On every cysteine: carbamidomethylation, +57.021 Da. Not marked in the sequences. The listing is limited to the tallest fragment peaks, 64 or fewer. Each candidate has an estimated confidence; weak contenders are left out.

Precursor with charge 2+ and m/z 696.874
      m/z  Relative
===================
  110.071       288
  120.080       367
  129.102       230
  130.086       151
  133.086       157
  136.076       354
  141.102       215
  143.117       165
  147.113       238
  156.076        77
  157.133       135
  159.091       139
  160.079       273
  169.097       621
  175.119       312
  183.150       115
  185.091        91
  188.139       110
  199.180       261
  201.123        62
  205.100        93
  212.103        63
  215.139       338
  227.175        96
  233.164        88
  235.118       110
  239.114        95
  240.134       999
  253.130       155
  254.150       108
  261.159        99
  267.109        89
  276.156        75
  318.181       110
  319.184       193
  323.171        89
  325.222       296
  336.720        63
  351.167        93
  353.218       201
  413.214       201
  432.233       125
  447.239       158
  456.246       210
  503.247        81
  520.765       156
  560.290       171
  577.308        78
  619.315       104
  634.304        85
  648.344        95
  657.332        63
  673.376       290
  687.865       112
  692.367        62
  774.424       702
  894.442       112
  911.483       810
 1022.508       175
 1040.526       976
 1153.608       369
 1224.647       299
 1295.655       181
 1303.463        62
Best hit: PAAIEHTIQWAR, 99%
Theoretical neutral mass: 1391.7310 Da | Intensity explained: 62% | Cleavages seen: 10 of 11 | Protein: Ubiquitin-like modifier-activating enzyme 6 (UBA6, A0AVT1) | Neutral mass: 1391.733 Da | Order taken from the database: W10-A11
What each peak is: 110.071 is imm. H, 141.102 is a2, 159.091 is imm. W, 169.097 is b2, 175.119 is y1, 215.139 is int(TI), 239.114 is int(HT), 240.134 is b3, 267.109 is int(EH), 325.222 is a4, 353.218 is b4, 432.233 is y3, 447.239 is y7-H2O^2, 456.246 is y7^2, 520.765 is y8^2, 560.290 is y4, 577.308 is y9^2, 619.315 is b6, 648.344 is y11^2, 673.376 is y5, 687.865 is precursor-H2O^2, 774.424 is y6, 911.483 is y7, 1022.508 is y8-H2O, 1040.526 is y8, 1153.608 is y9, 1224.647 is y10

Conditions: Sample: Homo sapiens. The sample: clinical group: histologically normal; time: adult; material: B cells; extract: basic reversed-phase peptide fractionation; method: basic reversed-phase fractionation, LTQ Orbitrap Elite; fraction: 24. Fragmented by HCD.